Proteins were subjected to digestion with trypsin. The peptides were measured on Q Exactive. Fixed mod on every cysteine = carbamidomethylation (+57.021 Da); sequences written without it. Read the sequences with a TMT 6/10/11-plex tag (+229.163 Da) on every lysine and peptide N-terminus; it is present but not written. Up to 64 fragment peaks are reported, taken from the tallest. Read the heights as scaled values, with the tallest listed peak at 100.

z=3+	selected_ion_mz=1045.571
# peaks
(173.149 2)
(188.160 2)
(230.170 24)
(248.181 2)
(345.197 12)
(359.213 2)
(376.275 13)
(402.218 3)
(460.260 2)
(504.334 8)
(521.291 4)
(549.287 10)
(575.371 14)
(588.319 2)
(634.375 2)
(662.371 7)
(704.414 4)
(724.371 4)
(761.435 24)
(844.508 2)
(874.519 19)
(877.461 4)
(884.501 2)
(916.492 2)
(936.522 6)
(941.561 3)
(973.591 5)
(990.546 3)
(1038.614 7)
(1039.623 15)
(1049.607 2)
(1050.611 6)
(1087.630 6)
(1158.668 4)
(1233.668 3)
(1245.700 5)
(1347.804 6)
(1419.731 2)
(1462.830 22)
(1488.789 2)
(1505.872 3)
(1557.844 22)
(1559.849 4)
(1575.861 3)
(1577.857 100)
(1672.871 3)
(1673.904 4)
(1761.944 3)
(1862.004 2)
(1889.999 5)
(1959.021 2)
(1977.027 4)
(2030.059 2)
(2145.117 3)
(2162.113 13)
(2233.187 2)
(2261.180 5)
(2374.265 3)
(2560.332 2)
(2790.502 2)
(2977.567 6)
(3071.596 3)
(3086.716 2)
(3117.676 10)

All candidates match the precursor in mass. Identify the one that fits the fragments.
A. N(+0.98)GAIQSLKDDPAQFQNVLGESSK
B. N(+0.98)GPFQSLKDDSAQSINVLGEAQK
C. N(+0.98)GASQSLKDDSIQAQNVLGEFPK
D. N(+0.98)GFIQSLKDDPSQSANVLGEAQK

(D)
Matching the b and y ions to the spectrum gives 4 for A, 15 for B, 6 for C and 29 for D.

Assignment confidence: 99%
Peak annotations: cleaved tag at 230.17 | b1 at 345.20 | y1 at 376.28 | b2 at 402.22 | y2 at 504.33 | a3 at 521.29 | b3 at 549.29 | y3 at 575.37 | KDD internal at 588.32 | a4 at 634.38 | b4 at 662.37 | y4 at 704.41 | y5 at 761.44 | y6 at 874.52 | b6 at 877.46 | y7 at 973.59 | b7 at 990.55 | y8 at 1087.63 | y9 at 1158.67 | y10 at 1245.70 | b8 at 1347.80 | b9 at 1462.83 | y13 at 1557.84 | b10-H2O at 1559.85 | b10 at 1577.86 | y14 at 1672.87 | b12 at 1761.94 | a13 at 1862.00 | b13 at 1890.00 | b14-H2O at 1959.02 | b14 at 1977.03 | b15-H2O at 2030.06 | b16 at 2162.11 | a17 at 2233.19 | b17 at 2261.18 | b18 at 2374.27 | b20 at 2560.33 | y22 at 2790.50